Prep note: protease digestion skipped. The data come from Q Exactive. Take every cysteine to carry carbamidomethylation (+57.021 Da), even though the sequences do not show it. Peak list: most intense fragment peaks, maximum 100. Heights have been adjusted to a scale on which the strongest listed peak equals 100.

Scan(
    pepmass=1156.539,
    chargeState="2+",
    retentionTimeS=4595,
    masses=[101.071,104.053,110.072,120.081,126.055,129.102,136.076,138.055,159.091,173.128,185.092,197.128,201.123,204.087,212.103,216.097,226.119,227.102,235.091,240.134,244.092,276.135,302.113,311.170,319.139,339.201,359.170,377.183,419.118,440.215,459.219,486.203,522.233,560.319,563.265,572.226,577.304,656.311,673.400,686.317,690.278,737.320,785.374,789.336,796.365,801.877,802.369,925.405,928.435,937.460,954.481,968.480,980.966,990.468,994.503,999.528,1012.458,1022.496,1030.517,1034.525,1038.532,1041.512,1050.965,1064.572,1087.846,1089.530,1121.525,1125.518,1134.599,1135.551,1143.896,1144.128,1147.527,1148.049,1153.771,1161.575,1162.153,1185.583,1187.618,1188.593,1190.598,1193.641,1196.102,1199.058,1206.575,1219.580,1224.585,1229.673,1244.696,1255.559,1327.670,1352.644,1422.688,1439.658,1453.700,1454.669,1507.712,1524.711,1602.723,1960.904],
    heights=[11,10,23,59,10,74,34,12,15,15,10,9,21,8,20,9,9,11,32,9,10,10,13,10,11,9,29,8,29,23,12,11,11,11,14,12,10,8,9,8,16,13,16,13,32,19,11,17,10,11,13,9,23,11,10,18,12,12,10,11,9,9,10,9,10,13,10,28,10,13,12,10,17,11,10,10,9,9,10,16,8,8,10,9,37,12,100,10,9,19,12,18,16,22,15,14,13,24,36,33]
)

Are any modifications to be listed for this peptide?
Yes. What should be reported: cyclisation to pyroglutamate on the N-terminus.

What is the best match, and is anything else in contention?
- [Gln->pyro-Glu]-QAKEPCVESLVSQYFQTVTD - 0.99

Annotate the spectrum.
101.071 imm Q, 120.081 imm F, 136.076 imm Y, 235.091 y2+, 311.170 b3+, 359.170 internal-FQT-H2O, 377.183 internal-FQT, 440.215 b4+, 486.203 internal-EPCV, 563.265 y5+, 656.311 b12++, 686.317 internal-PCVESL, 796.365 b7+, 801.877 b14++, 925.405 b8+, 980.966 b17-H2O++, 1012.458 b9+, 1125.518 b10+, 1147.527 prec-H2O++, 1206.575 b11-H2O+, 1224.585 b11+, 1439.658 b13+, 1602.723 b14+, 1960.904 b17-H2O+